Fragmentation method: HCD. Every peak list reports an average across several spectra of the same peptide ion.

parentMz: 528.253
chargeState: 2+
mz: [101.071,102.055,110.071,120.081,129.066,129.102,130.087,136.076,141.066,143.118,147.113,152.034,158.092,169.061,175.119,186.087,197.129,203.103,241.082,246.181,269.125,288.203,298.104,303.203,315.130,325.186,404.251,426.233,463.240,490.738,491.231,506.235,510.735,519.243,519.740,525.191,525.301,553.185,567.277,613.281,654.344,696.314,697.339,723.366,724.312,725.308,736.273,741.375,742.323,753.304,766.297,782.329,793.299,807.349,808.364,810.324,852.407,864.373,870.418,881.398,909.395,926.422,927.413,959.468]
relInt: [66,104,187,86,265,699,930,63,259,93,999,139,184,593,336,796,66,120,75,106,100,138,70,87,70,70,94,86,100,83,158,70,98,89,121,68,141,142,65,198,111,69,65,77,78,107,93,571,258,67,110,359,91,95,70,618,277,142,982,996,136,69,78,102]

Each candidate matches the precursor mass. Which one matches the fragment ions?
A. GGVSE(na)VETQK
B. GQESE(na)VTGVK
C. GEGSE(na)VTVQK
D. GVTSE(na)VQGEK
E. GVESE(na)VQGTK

Candidate B. Tally of matched b and y ions: 2 for A, 13 for B, 2 for C, 2 for D and 3 for E.

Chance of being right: 99%
Annotation: 147.11 = y1, 246.18 = y2, 303.20 = y3, 404.25 = y4, 654.34 = y6, 741.38 = y7, 870.42 = y8, 186.09 = b2, 315.13 = b3, 553.19 = b5, 753.30 = b7, 810.32 = b8, 909.40 = b9, 129.10 = y1-H2O, 130.09 = y1-NH3, 723.37 = y7-H2O, 852.41 = y8-H2O, 490.74 = y9-H2O^2, 491.23 = y9-NH3^2, 169.06 = b2-NH3, 298.10 = b3-NH3, 736.27 = b7-NH3, 793.30 = b8-NH3, 158.09 = a2, 525.19 = a5, 725.31 = a7, 782.33 = a8, 881.40 = a9, 519.24 = precursor-H2O^2, 519.74 = precursor-NH3^2, 101.07 = imm(Q), 102.06 = imm(E)